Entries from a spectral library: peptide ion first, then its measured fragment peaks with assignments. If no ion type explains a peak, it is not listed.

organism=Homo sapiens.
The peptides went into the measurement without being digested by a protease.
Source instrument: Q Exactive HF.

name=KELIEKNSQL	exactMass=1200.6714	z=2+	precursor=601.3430
mass/charge,Relative,Ion
84.045,49,E-H2O immonium
84.081,999,K-NH3 immonium
86.097,218,L/I immonium
101.108,77,a1
216.098,64,internal SQ
240.135,403,b2-H2O
241.119,117,b2-NH3
242.150,63,y2-H2O
243.135,136,y2-NH3
258.145,187,b2
343.234,49,a3
353.219,54,b3-H2O
356.220,58,internal ELI
371.230,208,b3
484.311,112,b4
589.332,166,y5
613.356,157,b5
700.363,81,y6-H2O
718.370,151,y6
741.447,74,b6
831.459,256,y7
944.540,330,y8
1073.581,151,y9
1201.681,232,prec
Match probability: 99%

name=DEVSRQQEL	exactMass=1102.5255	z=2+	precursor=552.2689
mass/charge,Relative,Ion
84.045,235,E-H2O immonium
86.097,359,L/I immonium
88.040,152,a1
101.072,75,Q immonium
102.055,188,E immonium
132.102,193,y1
217.082,672,a2
243.134,251,y2-H2O
245.077,999,b2
344.145,75,b3
673.361,131,y5
715.336,76,b6
743.368,139,y6-NH3
760.394,842,y6
842.433,80,y7-NH3
843.397,172,b7
859.464,431,y7
Match probability: 99%